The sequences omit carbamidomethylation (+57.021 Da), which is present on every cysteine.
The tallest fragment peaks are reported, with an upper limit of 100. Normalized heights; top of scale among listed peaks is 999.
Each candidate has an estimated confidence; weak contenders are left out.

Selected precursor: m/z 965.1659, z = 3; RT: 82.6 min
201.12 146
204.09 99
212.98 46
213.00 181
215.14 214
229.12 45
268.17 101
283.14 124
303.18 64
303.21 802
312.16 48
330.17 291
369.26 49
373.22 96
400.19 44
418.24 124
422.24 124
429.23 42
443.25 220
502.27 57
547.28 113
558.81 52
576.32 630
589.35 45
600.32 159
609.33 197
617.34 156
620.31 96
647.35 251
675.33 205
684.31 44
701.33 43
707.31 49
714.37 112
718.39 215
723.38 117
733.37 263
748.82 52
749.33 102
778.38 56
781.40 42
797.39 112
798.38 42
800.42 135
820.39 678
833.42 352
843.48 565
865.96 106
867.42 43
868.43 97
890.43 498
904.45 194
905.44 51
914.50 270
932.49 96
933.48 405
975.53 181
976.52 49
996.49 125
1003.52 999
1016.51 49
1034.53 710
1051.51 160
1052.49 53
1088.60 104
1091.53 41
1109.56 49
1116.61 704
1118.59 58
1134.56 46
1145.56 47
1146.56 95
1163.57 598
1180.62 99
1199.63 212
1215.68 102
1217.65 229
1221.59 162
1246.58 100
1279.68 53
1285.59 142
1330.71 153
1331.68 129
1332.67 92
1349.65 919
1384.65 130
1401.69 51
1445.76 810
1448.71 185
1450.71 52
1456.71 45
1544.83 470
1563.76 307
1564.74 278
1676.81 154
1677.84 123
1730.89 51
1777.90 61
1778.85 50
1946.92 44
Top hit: RLVGYEDGILTLDVWETLSWEDKR - confident, 99%
Precursor error: +3.5 ppm
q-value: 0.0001
From protein: Neurotransmitter-gated ion-channel ligand-binding domain-containing protein (DPMN_084152, A0A9D3YCL8)
Observed mass: 2892.476 Da
Assignments:
mz,ion
201.12,internal LS
215.14,internal LT
229.12,internal LD
303.21,y2
312.16,internal TLD-H2O
330.17,internal TLD
369.26,b3
418.24,y3
429.23,internal TLDV
443.25,internal LTLD
502.27,b9++
547.28,y4
558.81,b10++
589.35,b5
600.32,b11-H2O++
609.33,b11++
675.33,y10++
714.37,b13-H2O++
718.39,b6
723.38,b13++
733.37,y5
820.39,y6
833.42,b7
865.96,b15++
890.43,b8
933.48,y7
975.53,a9
1003.52,b9
1016.51,y8-H2O
1034.53,y8
1116.61,b10
1145.56,y9-H2O
1146.56,y9-NH3
1163.57,y9
1199.63,b11-H2O
1217.65,b11
1349.65,y10
1445.76,b13
1448.71,y11
1544.83,b14
1563.76,y12
1676.81,y13
1730.89,b15
1777.90,y14

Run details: Species of origin: Dreissena polymorpha. The digest was prepared with trypsin. Measured on Q Exactive HF.